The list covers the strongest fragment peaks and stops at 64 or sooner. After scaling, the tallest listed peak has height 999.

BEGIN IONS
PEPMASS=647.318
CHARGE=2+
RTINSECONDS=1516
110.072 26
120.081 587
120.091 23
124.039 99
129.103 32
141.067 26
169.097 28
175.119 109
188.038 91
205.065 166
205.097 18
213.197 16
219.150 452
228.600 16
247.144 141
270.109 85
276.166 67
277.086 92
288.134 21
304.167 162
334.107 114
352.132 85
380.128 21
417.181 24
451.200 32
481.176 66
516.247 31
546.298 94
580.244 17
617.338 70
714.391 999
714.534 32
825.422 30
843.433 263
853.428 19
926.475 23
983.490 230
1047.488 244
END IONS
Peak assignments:
120.081	F immonium
169.097	internal PA
175.119	y1
205.065	internal GM(ox)
205.097	internal FG
219.150	a2
247.144	b2
276.166	y2
277.086	internal M(ox)E
304.167	b3
334.107	internal GM(ox)E
352.132	internal FGM(ox)
451.200	b4
481.176	internal FGM(ox)E
516.247	b5-CH4SO
546.298	y5
580.244	b5
617.338	y6
714.391	y7
825.422	y8-H2O
843.433	y8
926.475	y9-CH4SO
983.490	y10-CH4SO
1047.488	y10
Best match: VFGM(ox)EPAGNVTR (prob. 0.99)
PTMs: oxidation on M4
Calculated monoisotopic mass: 1292.6183 Da
Matched intensity: 89%
Bonds covered: 8 of 11
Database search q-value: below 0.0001
Neutral mass: 1292.621 Da
Order not fixed by the main ion series: V1-F2, G8-V10

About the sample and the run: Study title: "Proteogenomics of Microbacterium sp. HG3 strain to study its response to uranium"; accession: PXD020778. The sample was sourced from Microbacterium sp. Recorded for this sample: strain: HG3. The protein sample was treated with trypsin for digestion. The peptides were measured on Q Exactive HF.